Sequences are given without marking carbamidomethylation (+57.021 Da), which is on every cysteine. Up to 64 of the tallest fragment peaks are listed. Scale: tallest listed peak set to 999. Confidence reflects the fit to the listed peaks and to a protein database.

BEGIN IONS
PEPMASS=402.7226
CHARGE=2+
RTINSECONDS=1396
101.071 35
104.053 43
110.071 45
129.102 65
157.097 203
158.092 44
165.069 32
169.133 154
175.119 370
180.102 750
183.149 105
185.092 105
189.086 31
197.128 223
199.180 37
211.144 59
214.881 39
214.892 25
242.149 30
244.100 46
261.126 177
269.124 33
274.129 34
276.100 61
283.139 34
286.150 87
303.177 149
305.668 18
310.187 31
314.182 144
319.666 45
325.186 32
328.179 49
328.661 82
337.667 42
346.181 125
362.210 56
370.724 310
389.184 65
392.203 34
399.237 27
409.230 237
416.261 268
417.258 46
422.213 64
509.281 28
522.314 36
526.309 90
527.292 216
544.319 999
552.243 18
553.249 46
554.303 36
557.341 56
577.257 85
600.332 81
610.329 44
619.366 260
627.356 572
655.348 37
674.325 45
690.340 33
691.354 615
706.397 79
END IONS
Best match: LM(+15.99)QAAVR
Match probability: 95%
Mods: oxidation on M2
Elemental formula: C33H61N11O10S
Precursor mass error: -2.1 ppm
Explained intensity: 54%
Bonds covered: 4 of 6
Marked peaks:
  175.12 y1
  416.26 y4
  544.32 y5
  691.35 y6
  346.18 y6^2
  261.13 b2
  389.18 b3
  158.09 y1-NH3
  399.24 y4-NH3
  527.29 y5-NH3
  627.36 y6-CH4SO
  674.33 y6-NH3
  314.18 y6-CH4SO^2
  337.67 y6-NH3^2
  197.13 b2-CH4SO
  325.19 b3-CH4SO
  370.72 parent-CH4SO^2
  242.15 internal-AAV
  101.07 imm(Q)
  104.05 imm(M)

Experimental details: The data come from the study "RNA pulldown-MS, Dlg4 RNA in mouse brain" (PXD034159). The sample is from Mus musculus. Sample conditions: material: brain lysate; extract: RNA pulldown eluate (biotin elution). Enzymatic digestion was performed using trypsin. Instrument used: Q Exactive HF.